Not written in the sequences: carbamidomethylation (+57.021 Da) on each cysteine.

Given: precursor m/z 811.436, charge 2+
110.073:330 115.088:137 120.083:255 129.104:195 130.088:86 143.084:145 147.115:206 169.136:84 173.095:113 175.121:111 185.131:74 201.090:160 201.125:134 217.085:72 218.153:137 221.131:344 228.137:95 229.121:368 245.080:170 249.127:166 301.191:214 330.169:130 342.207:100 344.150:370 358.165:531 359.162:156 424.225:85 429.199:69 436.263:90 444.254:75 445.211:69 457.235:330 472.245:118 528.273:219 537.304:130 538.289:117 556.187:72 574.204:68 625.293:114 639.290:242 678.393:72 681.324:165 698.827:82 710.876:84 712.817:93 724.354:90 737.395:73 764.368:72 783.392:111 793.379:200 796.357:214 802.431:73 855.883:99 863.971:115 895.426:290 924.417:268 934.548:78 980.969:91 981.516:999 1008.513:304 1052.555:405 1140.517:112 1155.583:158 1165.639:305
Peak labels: 147.115 [y1 +K], 424.225 [y3 +NY], 537.304 [y4 +L], 737.395 [y6 +AE], 981.516 [y8 +PF], 1052.555 [y9 +A], 1165.639 [y10 +L], 229.121 [b2 +ID], 358.165 [b3 +E], 457.235 [b4 +V], 129.104 [y1-H2O], 130.088 [y1-NH3], 201.125 [a2], 330.169 [a3], 802.431 [p-H2O^2+], 342.207 [int(EVL)], 344.150 [int(DEV)], 445.211 [int(PFAE)], 120.083 [F immonium]
Proposed sequence: IDEVLAPFAELNYK (prob. 99%)
Mods: none
Elemental formula: C76H116N16O23
Calculated monoisotopic mass: 1620.8399 Da
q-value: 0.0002
Protein match: Anaerobic ribonucleoside-triphosphate reductase (nrdD, A0AAW9K2U6)
Residues: 250-263
Observed mass: 1620.857 Da

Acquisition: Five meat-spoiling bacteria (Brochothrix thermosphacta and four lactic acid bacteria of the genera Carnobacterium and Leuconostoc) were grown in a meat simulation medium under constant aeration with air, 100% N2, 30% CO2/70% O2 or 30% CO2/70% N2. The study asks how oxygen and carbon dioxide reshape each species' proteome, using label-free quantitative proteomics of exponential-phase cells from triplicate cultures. Recorded for this sample: material: bacterial cells; medium: meat simulation medium; time: exponential growth phase. Proteins were digested with trypsin. These are HCD spectra acquired on Q Exactive HF-X.